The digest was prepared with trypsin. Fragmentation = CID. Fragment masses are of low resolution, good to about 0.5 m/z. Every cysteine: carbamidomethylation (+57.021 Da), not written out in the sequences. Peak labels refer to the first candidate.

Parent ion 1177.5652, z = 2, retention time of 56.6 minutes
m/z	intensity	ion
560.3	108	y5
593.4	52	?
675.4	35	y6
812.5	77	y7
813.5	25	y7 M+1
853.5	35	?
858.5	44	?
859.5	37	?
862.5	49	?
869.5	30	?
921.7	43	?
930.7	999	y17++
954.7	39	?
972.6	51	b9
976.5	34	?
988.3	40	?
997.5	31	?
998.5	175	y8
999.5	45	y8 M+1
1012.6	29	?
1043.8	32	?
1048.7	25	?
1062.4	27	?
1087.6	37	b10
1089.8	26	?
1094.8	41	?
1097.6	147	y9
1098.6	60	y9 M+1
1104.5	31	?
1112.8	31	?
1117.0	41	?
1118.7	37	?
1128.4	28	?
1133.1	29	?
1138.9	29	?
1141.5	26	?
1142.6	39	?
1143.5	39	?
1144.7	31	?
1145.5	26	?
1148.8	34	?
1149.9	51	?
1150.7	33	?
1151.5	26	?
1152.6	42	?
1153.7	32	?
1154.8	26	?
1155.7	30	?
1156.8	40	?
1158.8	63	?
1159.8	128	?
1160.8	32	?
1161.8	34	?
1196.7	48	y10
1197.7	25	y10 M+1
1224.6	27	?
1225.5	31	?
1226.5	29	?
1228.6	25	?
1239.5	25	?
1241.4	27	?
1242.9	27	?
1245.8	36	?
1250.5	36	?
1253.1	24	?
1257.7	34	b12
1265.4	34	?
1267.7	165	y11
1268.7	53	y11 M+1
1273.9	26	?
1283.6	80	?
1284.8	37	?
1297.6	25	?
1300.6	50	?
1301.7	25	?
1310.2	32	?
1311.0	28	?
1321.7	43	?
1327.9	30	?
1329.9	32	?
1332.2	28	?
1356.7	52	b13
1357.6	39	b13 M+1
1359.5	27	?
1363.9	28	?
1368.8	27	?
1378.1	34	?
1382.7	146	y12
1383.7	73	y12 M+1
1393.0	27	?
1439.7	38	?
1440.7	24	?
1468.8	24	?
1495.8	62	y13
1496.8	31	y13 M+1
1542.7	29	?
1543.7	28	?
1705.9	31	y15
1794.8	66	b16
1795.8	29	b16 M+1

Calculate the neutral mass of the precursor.
2353.116 Da, where the mass equals 2 times (m/z − 1.00728).

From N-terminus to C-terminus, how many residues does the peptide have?
21 residues.

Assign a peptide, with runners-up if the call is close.
SYEDPGPLIDAVVWHDGAAWR
Confidence: 99%

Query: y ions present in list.
y5, y6, y7, y8, y9, y10, y11, y12, y13, y15 and y17.

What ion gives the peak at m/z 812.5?
At m/z 812.5 the ion is y7, which denotes the last 7 residues (HDGAAWR), charge 1+.

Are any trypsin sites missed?
None were missed.

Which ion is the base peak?
That's y17++ at m/z 930.7, in other words the last 17 residues (PGPLIDAVVWHDGAAWR), charge 2+.